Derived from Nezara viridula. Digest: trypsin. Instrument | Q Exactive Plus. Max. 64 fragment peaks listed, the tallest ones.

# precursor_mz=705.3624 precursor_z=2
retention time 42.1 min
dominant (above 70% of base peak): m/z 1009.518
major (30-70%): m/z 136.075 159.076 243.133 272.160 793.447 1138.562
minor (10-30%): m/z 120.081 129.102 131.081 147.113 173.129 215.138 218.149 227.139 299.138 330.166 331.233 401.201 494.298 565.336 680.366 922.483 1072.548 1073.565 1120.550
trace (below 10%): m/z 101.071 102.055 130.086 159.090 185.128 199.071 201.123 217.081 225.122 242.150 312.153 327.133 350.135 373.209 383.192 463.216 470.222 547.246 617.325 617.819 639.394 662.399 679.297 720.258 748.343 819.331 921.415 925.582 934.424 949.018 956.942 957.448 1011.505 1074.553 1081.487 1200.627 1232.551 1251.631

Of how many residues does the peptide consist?
Peptide length = 13 residues.

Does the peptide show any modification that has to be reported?
No, none to report.

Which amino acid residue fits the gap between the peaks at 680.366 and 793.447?
Observed difference: 113.081. Matching residue: leucine or isoleucine (L/I). Residue mass: 113.084.

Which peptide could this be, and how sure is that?
SALESELDAYIAK
Chance of being right: 0.99

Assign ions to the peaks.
{"102.055": "Imm-E", "129.102": "y1-H2O", "130.086": "y1-NH3", "131.081": "a2", "136.075": "Imm-Y", "147.113": "y1", "159.076": "b2", "185.128": "int AL", "199.071": "int ES-H2O", "201.123": "y2-NH3", "215.138": "int LE-CO", "217.081": "int ES", "218.149": "y2", "225.122": "int LE-H2O", "243.133": "int LE", "272.160": "b3", "312.153": "int LES-H2O", "330.166": "int LES", "331.233": "y3", "350.135": "int DAY", "373.209": "a4", "383.192": "b4-H2O", "401.201": "b4", "463.216": "int LDAY", "470.222": "b5-H2O", "494.298": "y4", "565.336": "y5", "617.325": "y11-H2O++", "617.819": "y11-NH3++", "680.366": "y6", "793.447": "y7", "922.483": "y8", "1009.518": "y9", "1120.550": "y10-H2O", "1138.562": "y10", "1251.631": "y11"}

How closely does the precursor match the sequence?
Calculated m/z: 705.3616; error: +1.2 ppm.

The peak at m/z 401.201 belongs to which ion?
You are looking at b4 at m/z 401.201, which corresponds to the first 4 residues (SALE), charge 1+.

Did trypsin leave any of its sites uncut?
Zero.